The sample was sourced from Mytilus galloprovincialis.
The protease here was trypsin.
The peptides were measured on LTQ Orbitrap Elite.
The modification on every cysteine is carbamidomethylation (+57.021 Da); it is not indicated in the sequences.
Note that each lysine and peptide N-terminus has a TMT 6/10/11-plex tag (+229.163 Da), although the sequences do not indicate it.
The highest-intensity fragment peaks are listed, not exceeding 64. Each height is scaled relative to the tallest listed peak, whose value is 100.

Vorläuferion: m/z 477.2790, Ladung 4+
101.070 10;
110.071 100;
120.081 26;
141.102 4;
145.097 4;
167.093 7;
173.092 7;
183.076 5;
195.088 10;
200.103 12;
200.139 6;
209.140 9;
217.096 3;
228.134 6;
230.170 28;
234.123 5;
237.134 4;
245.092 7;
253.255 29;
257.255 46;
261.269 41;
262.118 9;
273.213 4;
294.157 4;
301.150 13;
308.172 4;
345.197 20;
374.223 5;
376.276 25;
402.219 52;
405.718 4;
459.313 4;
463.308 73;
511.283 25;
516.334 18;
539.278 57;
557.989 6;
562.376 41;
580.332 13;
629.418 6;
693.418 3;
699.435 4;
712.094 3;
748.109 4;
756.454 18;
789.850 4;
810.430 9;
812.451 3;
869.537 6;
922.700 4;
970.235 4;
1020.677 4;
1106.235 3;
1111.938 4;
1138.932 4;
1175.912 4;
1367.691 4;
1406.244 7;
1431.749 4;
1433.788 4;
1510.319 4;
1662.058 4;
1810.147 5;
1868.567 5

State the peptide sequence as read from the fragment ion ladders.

The precursor ion (m/z 477.2790, charge 4+) has a neutral mass of 1905.087 Da.

For the y series, read from the C-terminus and start from water plus a proton (19.018):
y1 376.276: +357.258 = K(+229.16)
y2 463.308: +87.032 = S
y3 562.376: +99.068 = V
y4 699.435: +137.059 = H
y5 756.454: +57.019 = G
y6 869.537: +113.083 = L/I
MH+ exceeds the last y ion by 1036.56, corresponding to an unassigned stretch

With a proton (1.007) as the starting point, the b ladder from the N-terminus reads:
b1 345.197: +344.190 = possibly D, after taking off the terminal +229.16
b2 402.219: +57.022 = G
b3 539.278: +137.059 = H
b? 810.430: +271.152 = an unassigned stretch

Between the cleavages of b 810.430 and y 869.537, by the precursor mass: 227.13 = a gap that may be A + R, or L/I + N, or Q + V (this step gives no order)

What the steps support is [344.190 Da]GH[271.152 Da][227.13 Da]LGHVSK; they leave the rest open. L is written for L/I.

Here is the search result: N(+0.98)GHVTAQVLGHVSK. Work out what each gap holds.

(+229.16)-N(+0.98) accounts for the 344.190 gap (calc. 344.190).
VTA accounts for the 271.152 gap (calc. 271.153).
QV accounts for the 227.13 gap (calc. 227.127).
Calculated mass 1905.084 Da; observed 1905.087 Da.

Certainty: almost certain, 99%
Assignments: 101.07 -> imm. Q, 110.07 -> imm. H, 145.10 -> TA-CO internal, 167.09 -> GH-CO internal, 173.09 -> TA internal, 195.09 -> GH internal, 200.10 -> AQ internal, 200.14 -> QV-CO internal, 209.14 -> HV-CO internal, 228.13 -> QV internal, 230.17 -> whole tag, 237.13 -> HV internal, 294.16 -> GHV internal, 301.15 -> TAQ internal, 308.17 -> LGH internal, 345.20 -> b1, 374.22 -> a2, 376.28 -> y1, 402.22 -> b2, 405.72 -> b6(2+), 463.31 -> y2, 511.28 -> a3, 539.28 -> b3, 562.38 -> y3, 699.44 -> y4, 756.45 -> y5, 810.43 -> b6, 869.54 -> y6